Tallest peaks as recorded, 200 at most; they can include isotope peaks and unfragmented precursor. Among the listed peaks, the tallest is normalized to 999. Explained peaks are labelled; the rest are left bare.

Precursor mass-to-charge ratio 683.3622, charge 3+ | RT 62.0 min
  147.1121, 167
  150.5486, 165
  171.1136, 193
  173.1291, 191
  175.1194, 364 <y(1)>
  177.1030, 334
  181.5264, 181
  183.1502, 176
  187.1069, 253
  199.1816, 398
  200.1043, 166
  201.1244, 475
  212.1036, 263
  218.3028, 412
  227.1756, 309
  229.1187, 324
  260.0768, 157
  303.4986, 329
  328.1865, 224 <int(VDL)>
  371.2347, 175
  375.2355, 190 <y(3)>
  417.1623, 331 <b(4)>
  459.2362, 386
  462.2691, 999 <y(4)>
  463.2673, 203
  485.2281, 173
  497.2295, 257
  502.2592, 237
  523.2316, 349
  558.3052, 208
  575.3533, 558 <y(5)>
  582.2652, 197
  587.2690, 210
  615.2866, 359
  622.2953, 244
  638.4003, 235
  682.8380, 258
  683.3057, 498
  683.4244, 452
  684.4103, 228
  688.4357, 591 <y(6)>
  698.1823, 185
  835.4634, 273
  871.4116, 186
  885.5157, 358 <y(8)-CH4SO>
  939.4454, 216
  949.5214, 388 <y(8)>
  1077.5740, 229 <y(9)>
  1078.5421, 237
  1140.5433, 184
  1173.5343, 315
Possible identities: {"SDVDLLLTNQNM(ox)LLSSIR": 0.99}
Modifications: oxidation on M12
Mass error: +1.4 ppm
Matched intensity: 28%
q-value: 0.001
Source protein: Ergic53, isoform A (ergic53, Q9V3A8)
Residues: 383-400
Neutral mass: 2047.065 Da

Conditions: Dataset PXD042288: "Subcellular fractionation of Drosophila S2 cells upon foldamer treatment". The sample comes from Drosophila melanogaster. Sample details: material: cultured cells; medium: Schneider's Drosophila medium; time: 48 h. Digestion of the proteins employed trypsin. Run on Q Exactive HF, fragmented with HCD.